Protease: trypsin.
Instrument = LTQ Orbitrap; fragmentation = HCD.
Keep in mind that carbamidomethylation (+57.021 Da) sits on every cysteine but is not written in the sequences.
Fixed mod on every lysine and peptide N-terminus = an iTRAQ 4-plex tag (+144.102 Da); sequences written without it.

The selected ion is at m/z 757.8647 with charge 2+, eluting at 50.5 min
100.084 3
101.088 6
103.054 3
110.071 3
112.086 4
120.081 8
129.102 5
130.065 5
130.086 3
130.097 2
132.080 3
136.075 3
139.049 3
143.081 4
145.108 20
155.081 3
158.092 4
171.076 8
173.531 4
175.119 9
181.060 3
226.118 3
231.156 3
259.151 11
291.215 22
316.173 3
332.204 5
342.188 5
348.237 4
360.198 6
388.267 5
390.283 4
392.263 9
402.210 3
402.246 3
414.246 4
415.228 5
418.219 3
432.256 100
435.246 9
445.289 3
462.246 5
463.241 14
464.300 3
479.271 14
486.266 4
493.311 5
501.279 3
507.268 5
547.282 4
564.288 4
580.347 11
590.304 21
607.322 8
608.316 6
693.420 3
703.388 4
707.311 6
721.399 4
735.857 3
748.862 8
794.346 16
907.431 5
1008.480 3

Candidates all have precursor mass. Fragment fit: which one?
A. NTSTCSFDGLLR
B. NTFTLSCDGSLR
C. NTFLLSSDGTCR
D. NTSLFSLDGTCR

Choice B, NTFTLSCDGSLR. b and y ions that find a matching peak: 3 for A, 12 for B, 5 for C and 3 for D.

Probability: 90%
What each peak is:
- y1, 175.12
- y4, 432.26
- y5, 547.28
- y6, 707.31
- y7, 794.35
- y8, 907.43
- y9, 1008.48
- b1, 259.15
- b2, 360.20
- b3, 507.27
- b4, 608.32
- b5, 721.40
- y1-NH3, 158.09
- y4-H2O, 414.25
- y4-NH3, 415.23
- b2-H2O, 342.19
- b4-H2O, 590.30
- b5-H2O, 703.39
- a1, 231.16
- a2, 332.20
- a3, 479.27
- prec-H2O++, 748.86
- imm. R-NH3, 112.09
- imm. F, 120.08
- tag ion, 145.11